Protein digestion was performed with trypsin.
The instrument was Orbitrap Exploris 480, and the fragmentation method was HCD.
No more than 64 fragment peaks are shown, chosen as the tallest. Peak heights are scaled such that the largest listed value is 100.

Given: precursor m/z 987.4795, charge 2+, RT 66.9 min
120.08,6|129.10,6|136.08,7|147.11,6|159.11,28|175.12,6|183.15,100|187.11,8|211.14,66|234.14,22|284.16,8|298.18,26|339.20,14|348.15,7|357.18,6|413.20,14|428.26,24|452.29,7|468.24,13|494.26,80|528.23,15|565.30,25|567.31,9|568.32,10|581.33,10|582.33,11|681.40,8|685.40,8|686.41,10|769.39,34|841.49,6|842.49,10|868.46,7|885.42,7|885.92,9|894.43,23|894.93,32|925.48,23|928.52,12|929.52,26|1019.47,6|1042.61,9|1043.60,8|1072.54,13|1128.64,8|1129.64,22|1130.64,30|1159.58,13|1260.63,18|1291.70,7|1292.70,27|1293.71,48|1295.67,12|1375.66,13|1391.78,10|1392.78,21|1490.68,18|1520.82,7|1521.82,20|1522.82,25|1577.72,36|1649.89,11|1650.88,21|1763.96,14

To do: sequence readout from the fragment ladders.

Precursor (2+) at m/z 987.4795: neutral mass 1972.944 Da.

y series, read from the C-terminus, starting from water plus a proton (19.018):
y1 147.11: +128.09 = K
y2 234.14: +87.03 = S
y4 494.26: +260.12 = a gap consistent with L/I + M(+15.99), or P + Y
y5 565.30: +71.04 = A
y7 769.39: +204.09 = a gap consistent with F + G
y8 868.46: +99.07 = V
y9 925.48: +57.02 = G
y10 1072.54: +147.06 = F
y11 1159.58: +87.04 = S
y12 1260.63: +101.05 = T
y13 1375.66: +115.03 = D
y14 1490.68: +115.02 = a mass that would fit D
y15 1577.72: +87.04 = S
Mass difference, last y ion to MH+: 396.23 = a gap (residues unknown)

The b-ion series, read from the N-terminus, with a start of 1.007 (one proton):
b2 187.11: +186.10 = a gap consistent with S + V
b3 284.16: +97.05 = P

Across the two ladders, b 284.16 to the complement of y 1577.72: 113.08 = L/I

These singly charged ions give only part of the sequence: [186.10 Da]PLS[115.02 Da]DTSFGV[204.09 Da]A[260.12 Da]SK. L is written for L/I.

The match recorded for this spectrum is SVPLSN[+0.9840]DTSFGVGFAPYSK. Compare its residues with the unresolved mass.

186.10 = SV (calculated 186.100)
115.02 = N[+0.9840] (calculated 115.027)
204.09 = GF (calculated 204.090)
260.12 = PY (calculated 260.116)
The whole peptide comes to 1972.942 Da, against 1972.944 measured.

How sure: 0.99
Annotation:
| m/z | ion |
|---|---|
| 120.08 | immonium F |
| 129.10 | y1-H2O |
| 136.08 | immonium Y |
| 147.11 | y1 |
| 159.11 | a2 |
| 187.11 | b2 |
| 234.14 | y2 |
| 284.16 | b3 |
| 298.18 | int. PLS |
| 348.15 | int. PYS |
| 413.20 | int. PLSN[+0.9840] |
| 494.26 | y4 |
| 528.23 | int. PLSN[+0.9840]D |
| 565.30 | y5 |
| 769.39 | y7 |
| 868.46 | y8 |
| 885.42 | y17-H2O++ |
| 885.92 | y17-H2O++ M+1 |
| 894.43 | y17++ |
| 894.93 | y17++ M+1 |
| 925.48 | y9 |
| 1072.54 | y10 |
| 1159.58 | y11 |
| 1260.63 | y12 |
| 1375.66 | y13 |
| 1490.68 | y14 |
| 1577.72 | y15 |